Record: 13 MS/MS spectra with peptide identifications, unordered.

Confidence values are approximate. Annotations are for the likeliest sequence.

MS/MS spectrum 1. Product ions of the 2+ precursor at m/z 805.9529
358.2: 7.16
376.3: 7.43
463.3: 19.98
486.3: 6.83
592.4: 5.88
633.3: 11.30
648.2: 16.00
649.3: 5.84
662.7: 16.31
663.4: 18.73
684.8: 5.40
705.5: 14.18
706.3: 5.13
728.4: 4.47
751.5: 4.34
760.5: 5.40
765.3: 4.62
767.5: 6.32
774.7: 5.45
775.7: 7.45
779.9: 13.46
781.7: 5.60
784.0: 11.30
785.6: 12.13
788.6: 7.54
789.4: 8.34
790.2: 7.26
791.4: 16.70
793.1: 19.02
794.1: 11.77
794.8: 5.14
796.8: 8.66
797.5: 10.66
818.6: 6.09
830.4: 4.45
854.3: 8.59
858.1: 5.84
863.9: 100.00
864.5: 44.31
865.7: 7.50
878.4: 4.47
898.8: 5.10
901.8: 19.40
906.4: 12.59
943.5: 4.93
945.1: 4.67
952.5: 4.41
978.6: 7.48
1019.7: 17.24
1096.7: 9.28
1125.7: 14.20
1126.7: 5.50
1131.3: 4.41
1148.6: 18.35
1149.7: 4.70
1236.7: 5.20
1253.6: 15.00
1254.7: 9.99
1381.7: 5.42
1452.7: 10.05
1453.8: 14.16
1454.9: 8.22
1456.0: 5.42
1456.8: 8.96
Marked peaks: 376.3 = y1, 463.3 = y2, 486.3 = b2, 592.4 = y3, 633.3 = b3, 705.5 = y4, 796.8 = parent-H2O++, 818.6 = y5, 878.4 = a5, 906.4 = b5, 978.6 = y6, 1019.7 = b6, 1125.7 = y7, 1126.7 = y7 isotope, 1148.6 = b7, 1149.7 = b7 isotope, 1236.7 = y8-NH3, 1253.6 = y8, 1254.7 = y8 isotope
Candidate sequences:
  [TMT6plex]-QQFC[Carbamidomethyl]ILESK[TMT6plex] (0.99)
Theoretical neutral mass: 1609.8904 Da
Explained intensity: 27%
Bond coverage: 8 of 8

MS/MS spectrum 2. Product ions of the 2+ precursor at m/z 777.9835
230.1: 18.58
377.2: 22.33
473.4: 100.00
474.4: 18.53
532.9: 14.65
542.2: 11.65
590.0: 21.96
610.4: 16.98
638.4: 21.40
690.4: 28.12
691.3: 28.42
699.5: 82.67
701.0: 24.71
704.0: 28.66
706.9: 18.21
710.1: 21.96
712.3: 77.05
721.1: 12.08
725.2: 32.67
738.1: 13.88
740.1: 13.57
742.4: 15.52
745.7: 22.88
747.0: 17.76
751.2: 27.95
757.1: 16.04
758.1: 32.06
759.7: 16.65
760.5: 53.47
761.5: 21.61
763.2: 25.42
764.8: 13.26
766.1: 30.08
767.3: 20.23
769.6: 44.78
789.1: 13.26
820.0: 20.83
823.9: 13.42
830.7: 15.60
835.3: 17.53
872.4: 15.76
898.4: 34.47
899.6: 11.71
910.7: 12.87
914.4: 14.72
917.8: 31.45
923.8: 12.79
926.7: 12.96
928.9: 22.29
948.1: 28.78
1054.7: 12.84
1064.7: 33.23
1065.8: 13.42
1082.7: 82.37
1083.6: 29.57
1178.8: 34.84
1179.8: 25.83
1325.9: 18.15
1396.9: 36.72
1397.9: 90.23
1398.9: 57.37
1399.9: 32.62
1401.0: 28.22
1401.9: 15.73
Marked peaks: 377.2 = b1, 473.4 = y2, 474.4 = y2 isotope, 532.9 = y5++ or b5-H2O++, 590.0 = y6++, 610.4 = a3, 638.4 = b3, 830.7 = y3, 917.8 = y4, 1054.7 = a5, 1064.7 = y5, 1065.8 = y5 isotope, 1082.7 = b5, 1083.6 = b5 isotope, 1178.8 = y6
Candidate sequences:
  [TMT6plex]-FNFSK[TMT6plex]PK[TMT6plex] (0.99)
Theoretical neutral mass: 1553.9538 Da
Explained intensity: 26%
Bond coverage: 5 of 6

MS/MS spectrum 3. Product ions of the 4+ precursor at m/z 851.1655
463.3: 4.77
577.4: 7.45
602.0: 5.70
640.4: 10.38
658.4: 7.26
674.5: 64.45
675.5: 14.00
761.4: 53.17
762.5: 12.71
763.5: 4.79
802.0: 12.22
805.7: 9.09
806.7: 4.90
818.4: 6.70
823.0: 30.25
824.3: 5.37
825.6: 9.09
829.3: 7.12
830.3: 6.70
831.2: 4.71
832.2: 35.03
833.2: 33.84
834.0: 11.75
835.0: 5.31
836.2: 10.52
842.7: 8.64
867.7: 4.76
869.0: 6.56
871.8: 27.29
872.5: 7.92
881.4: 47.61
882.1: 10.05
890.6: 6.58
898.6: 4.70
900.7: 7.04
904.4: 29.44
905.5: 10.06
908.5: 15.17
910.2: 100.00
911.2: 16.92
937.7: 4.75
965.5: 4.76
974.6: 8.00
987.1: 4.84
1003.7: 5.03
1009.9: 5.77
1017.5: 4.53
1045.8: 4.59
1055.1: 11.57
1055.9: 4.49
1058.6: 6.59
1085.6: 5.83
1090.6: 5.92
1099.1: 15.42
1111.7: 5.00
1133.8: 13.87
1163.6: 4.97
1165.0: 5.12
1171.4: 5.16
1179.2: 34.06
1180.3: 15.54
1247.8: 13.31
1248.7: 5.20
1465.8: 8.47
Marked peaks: 463.3 = y2, 577.4 = y3, 640.4 = b4-H2O, 658.4 = b4, 674.5 = y4, 675.5 = y4 isotope, 761.4 = y5, 762.5 = y5 isotope, 832.2 = b19+++, 869.0 = b13++, 881.4 = b20+++, 890.6 = y6-H2O, 908.5 = y6, 910.2 = b21+++, 965.5 = b6, 1055.1 = y16++, 1099.1 = b17++, 1111.7 = y17++, 1163.6 = b8-NH3, 1179.2 = b18++, 1247.8 = b19++, 1465.8 = b11
Candidate sequences:
  [TMT6plex]-SLNNFC[Carbamidomethyl]SQIGDDRPISYC[Carbamidomethyl]HFSPNSK[TMT6plex] (0.99)
Theoretical neutral mass: 3400.6334 Da
Explained intensity: 55%
Bond coverage: 13 of 24

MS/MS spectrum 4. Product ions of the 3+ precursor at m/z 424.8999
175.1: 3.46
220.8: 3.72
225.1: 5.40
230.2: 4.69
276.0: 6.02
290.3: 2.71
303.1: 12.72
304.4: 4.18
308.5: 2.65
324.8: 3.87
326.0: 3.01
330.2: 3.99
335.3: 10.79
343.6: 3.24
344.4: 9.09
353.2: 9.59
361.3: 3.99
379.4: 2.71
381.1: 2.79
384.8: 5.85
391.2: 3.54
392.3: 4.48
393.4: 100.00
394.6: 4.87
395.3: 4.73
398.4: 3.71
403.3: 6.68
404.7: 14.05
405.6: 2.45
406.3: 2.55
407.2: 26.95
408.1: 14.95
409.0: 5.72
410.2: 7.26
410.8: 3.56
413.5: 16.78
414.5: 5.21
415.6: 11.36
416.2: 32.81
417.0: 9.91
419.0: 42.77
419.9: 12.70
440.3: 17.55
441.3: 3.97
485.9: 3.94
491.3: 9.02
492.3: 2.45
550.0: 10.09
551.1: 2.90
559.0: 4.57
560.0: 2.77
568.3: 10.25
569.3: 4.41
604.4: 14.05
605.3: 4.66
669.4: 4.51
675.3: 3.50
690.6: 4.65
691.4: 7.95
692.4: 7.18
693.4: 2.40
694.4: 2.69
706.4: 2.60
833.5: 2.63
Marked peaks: 175.1 = y1, 303.1 = y2 or b4++, 335.3 = y5++, 344.4 = b5-H2O++, 353.2 = b5++, 419.0 = parent-H2O+++, 440.3 = y3, 441.3 = y3 isotope, 485.9 = b7++, 491.3 = b3, 492.3 = b3 isotope, 550.0 = b8++, 568.3 = y4, 569.3 = y4 isotope, 604.4 = b4, 605.3 = b4 isotope, 669.4 = y5, 833.5 = b6
Candidate sequences:
  [TMT6plex]-SSSLTQHQR (0.99)
Theoretical neutral mass: 1271.6785 Da
Explained intensity: 31%
Bond coverage: 6 of 8

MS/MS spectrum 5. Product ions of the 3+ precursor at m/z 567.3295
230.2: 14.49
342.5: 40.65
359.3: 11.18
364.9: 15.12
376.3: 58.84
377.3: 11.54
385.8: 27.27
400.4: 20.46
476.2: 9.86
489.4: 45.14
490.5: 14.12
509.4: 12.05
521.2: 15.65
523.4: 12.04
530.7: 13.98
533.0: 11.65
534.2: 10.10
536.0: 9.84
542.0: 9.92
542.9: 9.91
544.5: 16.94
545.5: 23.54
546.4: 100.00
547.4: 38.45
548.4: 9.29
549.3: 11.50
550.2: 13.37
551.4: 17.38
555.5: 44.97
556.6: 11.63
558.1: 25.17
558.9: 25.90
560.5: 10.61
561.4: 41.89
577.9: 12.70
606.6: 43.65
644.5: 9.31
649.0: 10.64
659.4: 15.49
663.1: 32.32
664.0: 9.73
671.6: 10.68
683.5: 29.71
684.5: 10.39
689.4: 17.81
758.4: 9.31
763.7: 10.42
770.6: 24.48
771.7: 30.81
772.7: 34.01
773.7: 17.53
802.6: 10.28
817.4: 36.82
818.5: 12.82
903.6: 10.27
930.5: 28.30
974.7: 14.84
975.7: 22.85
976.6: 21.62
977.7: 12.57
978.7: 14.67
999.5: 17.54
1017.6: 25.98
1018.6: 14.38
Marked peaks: 342.5 = y4++, 359.3 = y1-NH3, 376.3 = y1, 377.3 = y1 isotope, 400.4 = b6-H2O++, 489.4 = y2, 490.5 = y2 isotope, 509.4 = b8++, 546.4 = y3, 547.4 = y3 isotope, 561.4 = parent-H2O+++, 577.9 = b9++, 606.6 = b10++, 659.4 = b4, 663.1 = b11++, 683.5 = y4, 684.5 = y4 isotope, 770.6 = y5, 817.4 = b6, 818.5 = b6 isotope, 930.5 = b7, 1017.6 = b8, 1018.6 = b8 isotope
Candidate sequences:
  [TMT6plex]-SNVESALSHGLK[TMT6plex] (0.99)
Theoretical neutral mass: 1698.9670 Da
Explained intensity: 51%
Bond coverage: 7 of 11

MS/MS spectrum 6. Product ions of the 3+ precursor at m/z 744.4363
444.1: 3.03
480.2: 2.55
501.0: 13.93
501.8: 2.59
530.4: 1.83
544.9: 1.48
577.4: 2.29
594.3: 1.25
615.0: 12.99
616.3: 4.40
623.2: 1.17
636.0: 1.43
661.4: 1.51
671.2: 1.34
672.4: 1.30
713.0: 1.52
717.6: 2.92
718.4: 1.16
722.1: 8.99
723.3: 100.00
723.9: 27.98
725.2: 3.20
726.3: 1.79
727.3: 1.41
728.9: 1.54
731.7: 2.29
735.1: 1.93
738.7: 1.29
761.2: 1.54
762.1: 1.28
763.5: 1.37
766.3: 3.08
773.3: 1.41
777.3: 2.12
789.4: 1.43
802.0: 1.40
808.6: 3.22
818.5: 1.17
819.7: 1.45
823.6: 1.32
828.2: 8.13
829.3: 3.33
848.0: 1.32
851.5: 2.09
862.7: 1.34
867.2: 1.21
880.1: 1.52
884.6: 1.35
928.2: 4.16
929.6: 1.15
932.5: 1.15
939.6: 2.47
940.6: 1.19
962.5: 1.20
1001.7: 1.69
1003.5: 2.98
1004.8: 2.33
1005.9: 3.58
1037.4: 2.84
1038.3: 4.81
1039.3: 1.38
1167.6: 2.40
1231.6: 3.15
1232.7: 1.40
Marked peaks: 501.0 = y5++, 577.4 = b3, 615.0 = y7++, 616.3 = b9++, 722.1 = y9++, 828.2 = y11++, 851.5 = b11++, 928.2 = y13++, 1003.5 = b7, 1231.6 = b9, 1232.7 = b9 isotope
Candidate sequences:
  [TMT6plex]-M[Oxidation]SLPDVDLDLK[TMT6plex]GPK[TMT6plex] (0.99)
Theoretical neutral mass: 2230.2851 Da
Explained intensity: 22%
Bond coverage: 6 of 13

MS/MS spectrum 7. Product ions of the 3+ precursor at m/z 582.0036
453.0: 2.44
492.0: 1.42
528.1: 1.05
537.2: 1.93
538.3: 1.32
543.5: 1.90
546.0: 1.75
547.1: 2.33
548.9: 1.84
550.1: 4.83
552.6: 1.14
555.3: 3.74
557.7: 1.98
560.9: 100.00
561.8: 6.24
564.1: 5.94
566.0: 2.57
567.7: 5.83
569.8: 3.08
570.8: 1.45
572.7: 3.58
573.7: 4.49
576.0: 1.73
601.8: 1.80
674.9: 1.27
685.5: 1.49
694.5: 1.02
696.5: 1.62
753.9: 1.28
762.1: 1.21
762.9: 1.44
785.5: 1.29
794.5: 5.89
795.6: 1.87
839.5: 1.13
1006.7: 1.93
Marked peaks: no ion series assigned
Candidate sequences:
  [TMT6plex]-NM[Oxidation]GK[TMT6plex]PAQPALSR (0.90)
Theoretical neutral mass: 1742.9867 Da
Explained intensity: 0%
Bond coverage: 0 of 11

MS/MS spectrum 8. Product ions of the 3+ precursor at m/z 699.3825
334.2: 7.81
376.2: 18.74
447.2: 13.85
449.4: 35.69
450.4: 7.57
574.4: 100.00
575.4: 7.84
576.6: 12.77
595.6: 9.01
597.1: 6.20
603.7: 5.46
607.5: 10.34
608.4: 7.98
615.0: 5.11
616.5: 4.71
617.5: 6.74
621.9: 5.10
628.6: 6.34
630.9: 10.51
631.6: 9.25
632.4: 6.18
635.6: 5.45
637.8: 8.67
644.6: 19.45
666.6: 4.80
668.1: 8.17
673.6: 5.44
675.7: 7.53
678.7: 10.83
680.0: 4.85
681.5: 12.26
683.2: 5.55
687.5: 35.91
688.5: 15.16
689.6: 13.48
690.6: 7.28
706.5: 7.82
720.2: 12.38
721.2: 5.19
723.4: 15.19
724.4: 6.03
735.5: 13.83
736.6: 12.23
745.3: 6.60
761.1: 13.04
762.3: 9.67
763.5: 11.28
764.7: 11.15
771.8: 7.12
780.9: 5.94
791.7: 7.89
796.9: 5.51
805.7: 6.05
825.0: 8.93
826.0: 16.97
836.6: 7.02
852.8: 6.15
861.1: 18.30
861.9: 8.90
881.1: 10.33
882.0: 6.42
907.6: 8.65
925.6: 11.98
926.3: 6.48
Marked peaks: 376.2 = y1, 447.2 = y2, 630.9 = b10++, 687.5 = b11++, 723.4 = y4, 724.4 = y4 isotope, 761.1 = b12++, 836.6 = y5, 861.1 = b14++, 907.6 = y6
Candidate sequences:
  [TMT6plex]-GIPDLYDDAAIFEAK[TMT6plex] (0.90)
Theoretical neutral mass: 2095.1243 Da
Explained intensity: 20%
Bond coverage: 6 of 14

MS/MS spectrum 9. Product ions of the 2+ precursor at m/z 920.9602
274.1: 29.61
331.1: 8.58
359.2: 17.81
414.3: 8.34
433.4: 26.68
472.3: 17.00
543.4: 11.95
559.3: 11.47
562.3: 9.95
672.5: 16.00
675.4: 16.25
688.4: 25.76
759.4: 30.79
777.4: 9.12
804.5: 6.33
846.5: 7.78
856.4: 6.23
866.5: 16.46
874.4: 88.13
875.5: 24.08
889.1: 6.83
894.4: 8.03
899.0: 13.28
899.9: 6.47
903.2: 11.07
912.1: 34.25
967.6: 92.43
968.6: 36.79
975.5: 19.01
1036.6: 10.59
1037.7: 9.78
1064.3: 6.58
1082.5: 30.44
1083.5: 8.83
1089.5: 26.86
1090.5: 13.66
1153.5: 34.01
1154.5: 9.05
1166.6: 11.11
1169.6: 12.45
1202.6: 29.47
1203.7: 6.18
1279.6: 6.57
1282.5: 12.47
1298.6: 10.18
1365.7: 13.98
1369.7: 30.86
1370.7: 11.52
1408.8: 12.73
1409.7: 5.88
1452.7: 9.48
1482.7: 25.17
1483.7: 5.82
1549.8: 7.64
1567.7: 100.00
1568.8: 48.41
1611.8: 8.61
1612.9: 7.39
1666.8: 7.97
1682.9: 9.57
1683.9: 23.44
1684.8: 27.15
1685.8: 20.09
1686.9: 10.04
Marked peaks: 274.1 = y2, 331.1 = a1, 359.2 = b1, 472.3 = b2, 559.3 = b3, 688.4 = b4, 759.4 = b5, 846.5 = b6, 866.5 = y7, 912.1 = parent-H2O++, 975.5 = b7, 1082.5 = y9, 1083.5 = y9 isotope, 1089.5 = b8, 1090.5 = b8 isotope, 1153.5 = y10, 1154.5 = y10 isotope, 1202.6 = b9, 1203.7 = b9 isotope, 1282.5 = y11, 1365.7 = b10, 1369.7 = y12, 1370.7 = y12 isotope, 1452.7 = b11, 1482.7 = y13, 1483.7 = y13 isotope, 1549.8 = b12-H2O, 1567.7 = b12, 1568.8 = b12 isotope, 1666.8 = b13
Candidate sequences:
  [TMT6plex]-EISEASENIYSDVR (0.99)
Theoretical neutral mass: 1839.9053 Da
Explained intensity: 52%
Bond coverage: 13 of 13

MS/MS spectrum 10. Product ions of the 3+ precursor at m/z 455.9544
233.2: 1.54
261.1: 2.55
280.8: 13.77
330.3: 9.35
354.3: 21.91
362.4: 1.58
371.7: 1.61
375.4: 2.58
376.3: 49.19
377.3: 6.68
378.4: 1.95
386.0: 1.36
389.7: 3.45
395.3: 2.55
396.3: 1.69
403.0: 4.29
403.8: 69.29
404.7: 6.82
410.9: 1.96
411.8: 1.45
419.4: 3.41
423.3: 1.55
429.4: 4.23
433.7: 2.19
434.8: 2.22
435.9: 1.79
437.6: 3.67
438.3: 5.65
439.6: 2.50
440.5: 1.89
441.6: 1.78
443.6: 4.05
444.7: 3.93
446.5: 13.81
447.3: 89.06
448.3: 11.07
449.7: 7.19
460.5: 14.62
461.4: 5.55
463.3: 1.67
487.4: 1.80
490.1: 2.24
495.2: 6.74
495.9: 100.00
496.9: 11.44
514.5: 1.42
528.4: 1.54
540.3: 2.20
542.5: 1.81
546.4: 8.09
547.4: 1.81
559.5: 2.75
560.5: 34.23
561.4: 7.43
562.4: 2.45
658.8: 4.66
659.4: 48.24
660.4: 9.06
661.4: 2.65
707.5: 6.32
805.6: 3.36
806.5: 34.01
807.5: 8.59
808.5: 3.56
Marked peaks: 280.8 = y3++, 330.3 = b4++, 354.3 = y4++, 376.3 = y1, 377.3 = y1 isotope, 403.8 = b5++, 447.3 = y2, 448.3 = y2 isotope, 460.5 = b6++, 495.9 = b7++, 546.4 = b3, 547.4 = b3 isotope, 560.5 = y3, 561.4 = y3 isotope, 659.4 = b4, 660.4 = b4 isotope, 707.5 = y4, 806.5 = b5, 807.5 = b5 isotope
Candidate sequences:
  [TMT6plex]-TSQIFLAK[TMT6plex] (0.99)
Theoretical neutral mass: 1364.8433 Da
Explained intensity: 78%
Bond coverage: 5 of 7

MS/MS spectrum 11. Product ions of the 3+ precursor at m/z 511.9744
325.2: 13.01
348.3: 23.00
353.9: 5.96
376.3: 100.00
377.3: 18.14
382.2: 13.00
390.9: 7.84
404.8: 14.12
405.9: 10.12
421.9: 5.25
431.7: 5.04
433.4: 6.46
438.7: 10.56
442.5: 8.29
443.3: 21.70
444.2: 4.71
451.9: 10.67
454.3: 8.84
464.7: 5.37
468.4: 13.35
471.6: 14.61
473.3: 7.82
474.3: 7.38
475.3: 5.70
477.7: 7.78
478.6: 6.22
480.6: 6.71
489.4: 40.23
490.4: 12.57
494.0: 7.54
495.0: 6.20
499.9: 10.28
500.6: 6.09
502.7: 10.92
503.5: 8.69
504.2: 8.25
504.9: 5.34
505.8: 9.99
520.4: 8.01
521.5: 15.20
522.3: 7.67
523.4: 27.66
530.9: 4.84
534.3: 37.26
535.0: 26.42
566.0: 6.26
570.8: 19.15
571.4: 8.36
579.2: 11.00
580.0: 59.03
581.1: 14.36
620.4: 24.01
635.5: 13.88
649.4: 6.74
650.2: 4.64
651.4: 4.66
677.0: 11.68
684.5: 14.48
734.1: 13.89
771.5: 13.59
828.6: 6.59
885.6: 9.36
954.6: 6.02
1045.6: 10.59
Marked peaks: 325.2 = y3++, 353.9 = y4++, 376.3 = y1, 377.3 = y1 isotope, 382.2 = y5++, 442.5 = b2, 443.3 = b7++, 489.4 = y2, 490.4 = y2 isotope, 523.4 = b8++, 571.4 = b3, 580.0 = b9++, 649.4 = y3, 684.5 = b4, 771.5 = b5, 828.6 = b6, 885.6 = b7, 1045.6 = b8
Candidate sequences:
  [TMT6plex]-LVELSGGC[Carbamidomethyl]IK[TMT6plex] (0.99)
Theoretical neutral mass: 1532.9002 Da
Explained intensity: 45%
Bond coverage: 8 of 9

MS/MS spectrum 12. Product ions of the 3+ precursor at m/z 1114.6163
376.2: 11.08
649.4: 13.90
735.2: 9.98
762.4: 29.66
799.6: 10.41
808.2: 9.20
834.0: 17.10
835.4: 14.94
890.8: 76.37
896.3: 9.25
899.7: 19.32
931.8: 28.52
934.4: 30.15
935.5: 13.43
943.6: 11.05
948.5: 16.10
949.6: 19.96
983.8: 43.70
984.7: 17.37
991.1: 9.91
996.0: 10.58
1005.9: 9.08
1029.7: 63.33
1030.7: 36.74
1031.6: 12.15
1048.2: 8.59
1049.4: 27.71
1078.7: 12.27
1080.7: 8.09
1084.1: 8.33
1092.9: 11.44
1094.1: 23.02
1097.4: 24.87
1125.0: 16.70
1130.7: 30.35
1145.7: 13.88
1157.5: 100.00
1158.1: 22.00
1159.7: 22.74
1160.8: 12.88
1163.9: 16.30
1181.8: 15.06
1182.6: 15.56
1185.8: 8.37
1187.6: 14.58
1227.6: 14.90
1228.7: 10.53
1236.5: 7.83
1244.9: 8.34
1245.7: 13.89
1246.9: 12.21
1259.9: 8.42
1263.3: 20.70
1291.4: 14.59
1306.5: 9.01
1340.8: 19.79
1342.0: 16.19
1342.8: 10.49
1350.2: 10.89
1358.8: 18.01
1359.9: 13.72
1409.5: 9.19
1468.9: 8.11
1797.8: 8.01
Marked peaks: 376.2 = y1, 649.4 = y4, 762.4 = y5, 799.6 = b12++, 834.0 = b13-H2O++, 835.4 = b5, 890.8 = b14-H2O++, 899.7 = b14++, 948.5 = b6, 983.8 = b16-H2O++, 1029.7 = y8, 1030.7 = y8 isotope, 1049.4 = b17++, 1130.7 = y9, 1157.5 = b19++, 1159.7 = b8, 1160.8 = b8 isotope, 1227.6 = y10-H2O, 1228.7 = y10-H2O isotope, 1245.7 = y10, 1246.9 = y10 isotope, 1340.8 = y11-H2O, 1358.8 = y11, 1359.9 = y11 isotope, 1468.9 = b11
Candidate sequences:
  [TMT6plex]-FVC[Carbamidomethyl]AQLPNPVLESISVIDTPGILSGEK[TMT6plex] (0.90)
Theoretical neutral mass: 3340.8358 Da
Explained intensity: 55%
Bond coverage: 13 of 26

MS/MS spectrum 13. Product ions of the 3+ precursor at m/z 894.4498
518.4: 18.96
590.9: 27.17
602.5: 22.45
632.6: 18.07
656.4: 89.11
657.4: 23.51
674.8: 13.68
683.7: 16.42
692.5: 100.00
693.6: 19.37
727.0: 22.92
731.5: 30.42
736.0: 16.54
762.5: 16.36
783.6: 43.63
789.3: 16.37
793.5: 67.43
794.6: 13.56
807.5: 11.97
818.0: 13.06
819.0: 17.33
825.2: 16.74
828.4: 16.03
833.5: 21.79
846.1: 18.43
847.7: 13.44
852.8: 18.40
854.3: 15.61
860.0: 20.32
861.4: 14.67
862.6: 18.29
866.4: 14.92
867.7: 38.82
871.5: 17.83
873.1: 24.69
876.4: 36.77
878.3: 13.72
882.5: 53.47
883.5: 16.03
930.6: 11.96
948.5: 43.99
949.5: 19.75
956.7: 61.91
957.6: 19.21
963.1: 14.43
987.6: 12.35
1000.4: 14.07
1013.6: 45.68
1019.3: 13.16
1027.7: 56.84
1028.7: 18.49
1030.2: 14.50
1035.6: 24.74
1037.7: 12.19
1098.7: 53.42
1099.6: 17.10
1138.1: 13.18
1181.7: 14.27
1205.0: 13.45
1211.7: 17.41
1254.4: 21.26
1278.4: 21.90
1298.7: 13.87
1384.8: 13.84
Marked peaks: 602.5 = b4, 656.4 = y5, 657.4 = y5 isotope, 692.5 = b11++, 727.0 = b12-H2O++, 736.0 = b12++, 762.5 = b5, 783.6 = b13-H2O++, 793.5 = y6, 794.6 = y6 isotope, 819.0 = b14-H2O++, 833.5 = b6, 867.7 = y15++, 930.6 = b7-H2O, 948.5 = b7, 949.5 = b7 isotope, 956.7 = y7, 957.6 = y7 isotope, 1013.6 = b17++, 1027.7 = y8, 1028.7 = y8 isotope, 1035.6 = b8, 1098.7 = y9, 1099.6 = y9 isotope, 1205.0 = b20++, 1211.7 = y10, 1254.4 = b21++, 1298.7 = y11
Candidate sequences:
  [TMT6plex]-TSALC[Carbamidomethyl]ADSYNASLAAYHPWVVR (0.99)
Theoretical neutral mass: 2680.3271 Da
Explained intensity: 59%
Bond coverage: 14 of 21

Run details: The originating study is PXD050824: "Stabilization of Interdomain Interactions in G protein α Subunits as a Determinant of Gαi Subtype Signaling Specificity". Sample origin: Homo sapiens. The digesting enzyme was trypsin. Fragmentation was carried out by CID, with Orbitrap Fusion as the instrument. Fragments were measured at unit resolution, so match them within 0.5 m/z.